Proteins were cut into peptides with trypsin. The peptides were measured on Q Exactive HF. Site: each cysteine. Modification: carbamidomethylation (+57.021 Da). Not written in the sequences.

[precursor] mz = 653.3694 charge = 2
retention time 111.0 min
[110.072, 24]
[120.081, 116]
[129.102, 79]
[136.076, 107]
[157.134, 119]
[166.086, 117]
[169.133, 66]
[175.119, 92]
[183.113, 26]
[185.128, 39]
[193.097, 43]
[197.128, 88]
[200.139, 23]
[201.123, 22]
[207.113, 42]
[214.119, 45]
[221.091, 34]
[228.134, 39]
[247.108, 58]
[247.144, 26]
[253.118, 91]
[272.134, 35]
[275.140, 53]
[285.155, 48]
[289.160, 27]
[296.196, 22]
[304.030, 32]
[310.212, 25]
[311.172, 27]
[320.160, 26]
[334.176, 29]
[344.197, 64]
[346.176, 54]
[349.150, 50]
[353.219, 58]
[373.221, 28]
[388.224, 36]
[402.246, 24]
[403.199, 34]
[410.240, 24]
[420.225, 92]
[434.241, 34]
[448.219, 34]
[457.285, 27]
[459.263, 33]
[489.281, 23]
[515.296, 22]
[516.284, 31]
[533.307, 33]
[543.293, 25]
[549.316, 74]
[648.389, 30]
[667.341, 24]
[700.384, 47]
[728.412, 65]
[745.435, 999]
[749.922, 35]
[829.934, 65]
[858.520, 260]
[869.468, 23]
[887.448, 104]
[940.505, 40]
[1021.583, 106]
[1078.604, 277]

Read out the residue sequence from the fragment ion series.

Converting the precursor at m/z 653.3694 (2+) to neutral mass gives 1304.724 Da.

y ladder, starting at 19.018 for water plus a proton, read from the C-terminus:
y1 175.119: +156.101 = R
y2 289.160: +114.041 = N
y3 402.246: +113.086 = L/I
y4 549.316: +147.070 = F
y5 648.389: +99.073 = V
y6 745.435: +97.046 = P
y7 858.520: +113.085 = L/I
y8 1021.583: +163.063 = Y
y9 1078.604: +57.021 = G
Final y -> MH+: 227.13 = a gap that may be A + R, or L/I + N, or Q + V (this step gives no order)

Beginning at a proton (1.007), read the b ions from the N-terminus:
b ion 228.134: +227.127 = a gap that may be A + R, or L/I + N, or Q + V (this step gives no order)
b ion 285.155: +57.021 = G
b ion 448.219: +163.064 = Y

Result: <gap 227.127>GYLPVFLNR, incomplete where a mass is shown. I and L are not distinguished.

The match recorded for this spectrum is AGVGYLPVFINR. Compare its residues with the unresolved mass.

Gap 227.127 -> AGV (227.127)
Total: 1304.724 Da calculated, 1304.724 Da from the precursor.

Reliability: very high
What each peak is:
120.08,immonium F
136.08,immonium Y
169.13,internal-PV-CO
175.12,y1+
193.10,internal-GY-CO
197.13,internal-PV
200.14,a3+
214.12,internal-GVG
221.09,internal-GY
228.13,b3+
247.14,internal-VF
272.13,y2-NH3+
285.16,b4+
289.16,y2+
310.21,internal-LPV
320.16,internal-VGY
334.18,internal-GYL
344.20,internal-PVF
373.22,y6++
402.25,y3+
420.23,a5+
448.22,b5+
543.29,b6-H2O+
549.32,y4+
648.39,y5+
728.41,y6-NH3+
745.44,y6+
858.52,y7+
1021.58,y8+
1078.60,y9+